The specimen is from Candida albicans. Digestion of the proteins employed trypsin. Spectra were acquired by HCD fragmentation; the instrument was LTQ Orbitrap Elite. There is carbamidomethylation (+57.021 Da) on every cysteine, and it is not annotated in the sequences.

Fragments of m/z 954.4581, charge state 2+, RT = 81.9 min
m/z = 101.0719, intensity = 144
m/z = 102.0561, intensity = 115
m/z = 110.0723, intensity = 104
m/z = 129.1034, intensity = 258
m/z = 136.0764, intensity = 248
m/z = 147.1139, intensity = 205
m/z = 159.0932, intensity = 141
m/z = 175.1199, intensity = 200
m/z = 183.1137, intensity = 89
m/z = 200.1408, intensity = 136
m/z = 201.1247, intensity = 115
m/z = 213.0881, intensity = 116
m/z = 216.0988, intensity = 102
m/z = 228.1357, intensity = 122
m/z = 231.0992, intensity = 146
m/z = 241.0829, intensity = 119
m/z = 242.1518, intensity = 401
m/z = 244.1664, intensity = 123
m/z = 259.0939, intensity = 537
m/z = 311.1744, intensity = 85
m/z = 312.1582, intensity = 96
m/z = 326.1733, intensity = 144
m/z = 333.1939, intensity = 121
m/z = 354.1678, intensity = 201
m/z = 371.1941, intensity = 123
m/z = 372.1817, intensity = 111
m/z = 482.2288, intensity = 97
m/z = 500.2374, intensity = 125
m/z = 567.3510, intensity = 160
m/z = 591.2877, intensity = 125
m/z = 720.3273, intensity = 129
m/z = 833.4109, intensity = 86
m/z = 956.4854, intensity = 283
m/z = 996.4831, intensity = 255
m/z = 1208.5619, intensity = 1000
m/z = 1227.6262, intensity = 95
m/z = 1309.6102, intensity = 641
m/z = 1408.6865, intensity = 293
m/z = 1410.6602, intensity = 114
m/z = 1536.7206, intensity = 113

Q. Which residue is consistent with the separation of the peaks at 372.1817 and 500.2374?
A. The gap equals 128.0557 and corresponds to glutamine (Q), which has a residue mass of 128.0586.

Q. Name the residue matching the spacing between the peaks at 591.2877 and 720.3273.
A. The difference is 129.0396, which corresponds to glutamate (E), residue mass 129.0426.

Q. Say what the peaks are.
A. y1 +R at 175.1199 | y5 at 591.2877 | y6 +E at 720.3273 | y7 +L at 833.4109 | y8 +Y at 996.4831 | y10 +PD at 1208.5619 | y11 +T at 1309.6102 | y12 +V at 1408.6865 | y13 +Q at 1536.7206 | b2 +EE at 259.0939 | b3 +I at 372.1817 | b4 +Q at 500.2374 | b2-H2O at 241.0829 | b3-H2O at 354.1678 | b4-H2O at 482.2288 | a1 at 102.0561 | a2 at 231.0992 | int. VT-H2O at 183.1137 | int. QV-CO at 200.1408 | int. VT at 201.1247 | int. PD at 213.0881 | int. NT at 216.0988 | int. QV at 228.1357 | int. IQ at 242.1518 | int. EIQ at 371.1941 | immonium Q at 101.0719 | immonium Y at 136.0764

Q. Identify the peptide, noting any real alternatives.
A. EEIQVTPDYLESNNTR [confident]

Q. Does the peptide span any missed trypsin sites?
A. None present.

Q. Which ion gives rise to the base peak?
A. At m/z 1208.5619: y10, corresponding to the last 10 residues (PDYLESNNTR), charge 1+.